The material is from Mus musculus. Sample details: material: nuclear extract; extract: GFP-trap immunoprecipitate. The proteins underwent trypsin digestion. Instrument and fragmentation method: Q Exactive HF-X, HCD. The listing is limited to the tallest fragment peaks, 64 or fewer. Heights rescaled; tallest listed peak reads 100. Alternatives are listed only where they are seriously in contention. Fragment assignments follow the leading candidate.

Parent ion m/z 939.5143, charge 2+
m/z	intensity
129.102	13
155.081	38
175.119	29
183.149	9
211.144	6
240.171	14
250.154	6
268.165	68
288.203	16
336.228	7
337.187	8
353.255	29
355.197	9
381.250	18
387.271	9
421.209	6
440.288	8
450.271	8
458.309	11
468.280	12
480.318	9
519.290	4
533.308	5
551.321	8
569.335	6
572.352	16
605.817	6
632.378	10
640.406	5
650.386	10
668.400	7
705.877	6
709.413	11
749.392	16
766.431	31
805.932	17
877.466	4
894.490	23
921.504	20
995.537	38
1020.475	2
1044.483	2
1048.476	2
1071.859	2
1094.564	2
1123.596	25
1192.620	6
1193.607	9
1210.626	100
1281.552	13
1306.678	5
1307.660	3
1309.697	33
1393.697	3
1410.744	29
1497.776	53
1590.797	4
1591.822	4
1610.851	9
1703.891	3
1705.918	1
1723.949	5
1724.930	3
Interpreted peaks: y1 +R 175.119; y2 +L 288.203; y3 +V 387.271; y4 +A 458.309; y5 +N 572.352; y6 +H 709.413; y7 +G 766.431; y8 +Q 894.490; y9 +T 995.537; y10 +Q 1123.596; y11 +S 1210.626; y11++ 605.817; y12 +V 1309.697; y13 +T 1410.744; y13++ 705.877; y14 +S 1497.776; y14++ 749.392; y15 +L 1610.851; y15++ 805.932; y16 +L 1723.949; b2 +GP 155.081; b3 +L 268.165; b4 +L 381.250; b5 +S 468.280; b6 +T 569.335; b7 +V 668.400; b13 1306.678; y8-NH3 877.466; y11-H2O 1192.620; y11-NH3 1193.607; b3-H2O 250.154; b5-H2O 450.271; b6-H2O 551.321; b7-H2O 650.386; a3 240.171; a4 353.255; a5 440.288; a7 640.406; internal-PL-CO 183.149; internal-PL 211.144
Best match: GPLLSTVSQTQGHNAVLR (confidence 0.99)
Chemical formula: C80H136N26O26
Precursor error: +1.1 ppm
Share of listed intensity explained: 85%
Observed mass: 1877.014 Da
Residues the ladder does not order: G1-P2